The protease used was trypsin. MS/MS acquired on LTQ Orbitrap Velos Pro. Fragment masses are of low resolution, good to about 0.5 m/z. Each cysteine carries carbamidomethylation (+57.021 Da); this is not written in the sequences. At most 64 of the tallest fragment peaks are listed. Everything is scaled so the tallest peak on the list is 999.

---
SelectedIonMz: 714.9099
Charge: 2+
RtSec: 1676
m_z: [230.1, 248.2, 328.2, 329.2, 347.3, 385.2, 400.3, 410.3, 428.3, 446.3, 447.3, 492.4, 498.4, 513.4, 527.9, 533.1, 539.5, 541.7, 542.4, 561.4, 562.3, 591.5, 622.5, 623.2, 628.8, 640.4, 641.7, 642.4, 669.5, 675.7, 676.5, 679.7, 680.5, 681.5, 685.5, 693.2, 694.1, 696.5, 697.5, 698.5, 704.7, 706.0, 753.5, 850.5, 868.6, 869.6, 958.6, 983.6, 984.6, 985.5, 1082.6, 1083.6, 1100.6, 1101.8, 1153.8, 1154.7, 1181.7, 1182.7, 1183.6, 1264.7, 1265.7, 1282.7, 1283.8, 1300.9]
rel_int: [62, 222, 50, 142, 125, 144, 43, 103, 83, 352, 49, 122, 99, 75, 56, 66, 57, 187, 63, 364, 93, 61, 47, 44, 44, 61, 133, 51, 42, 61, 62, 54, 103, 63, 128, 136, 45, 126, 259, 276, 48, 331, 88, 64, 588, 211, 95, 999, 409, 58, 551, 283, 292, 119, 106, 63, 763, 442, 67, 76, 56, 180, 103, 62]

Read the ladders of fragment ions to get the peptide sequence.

With m/z 714.9099 and charge 2+, the precursor has a neutral mass of 1427.805 Da.

y ladder (C-terminus first), start = water + proton (19.018):
y2 248.2: +229.2 = a mass that would fit D + N, or K/Q + T
y3 347.3: +99.1 = V
y4 446.3: +99.0 = V
y5 561.4: +115.1 = D
y6 676.5: +115.1 = D
y? 1100.6: +424.1 = a stretch that the mass alone does not identify
Last y ion to whole peptide (MH+): 328.2 = a stretch that the mass alone does not identify

With a proton (1.007) as the starting point, the b ladder from the N-terminus reads:
b? 329.2: +328.2 = a stretch that the mass alone does not identify
b? 539.5: +210.3 = a mass that would fit L/I + P
b? 640.4: +100.9 = T
b? 753.5: +113.1 = L/I
b? 868.6: +115.1 = D
b? 983.6: +115.0 = D
b? 1082.6: +99.0 = V
b? 1181.7: +99.1 = V
b? 1282.7: +101.0 = T
Last b -> MH+ - H2O (whole peptide): 128.1 = K/Q

What the steps support is <gap 328.2><gap 210.3>TLDDVVT(K/Q); they leave the rest open. Each L may be isoleucine.

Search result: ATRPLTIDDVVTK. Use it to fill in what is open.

328.2: ATR, 328.186 by calculation
210.3: PL, 210.137 by calculation
Calculated mass 1427.798 Da; observed 1427.805 Da.

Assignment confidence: 0.99
Peak labels: y2 (248.2), y3 (347.3), y4 (446.3), y5 (561.4), y6 (676.5), y10 (1100.6), y11^2 (628.8), y12^2 (679.7), b3 (329.2), b5 (539.5), b6 (640.4), b7 (753.5), b8 (868.6), b9 (983.6), b9^2 (492.4), b10 (1082.6), b11 (1181.7), b12 (1282.7), y2-H2O (230.1), y4-H2O (428.3), b6-H2O (622.5), b8-H2O (850.5), b12-H2O (1264.7), b10^2 or y10-H2O^2 (541.7), parent-H2O^2 (706.0), y4 M+1 (447.3), y5 M+1 (562.3), b8 M+1 (869.6), b9 M+1 (984.6), y10 M+1 (1101.8), b11 M+1 (1182.7), b12 M+1 (1283.8)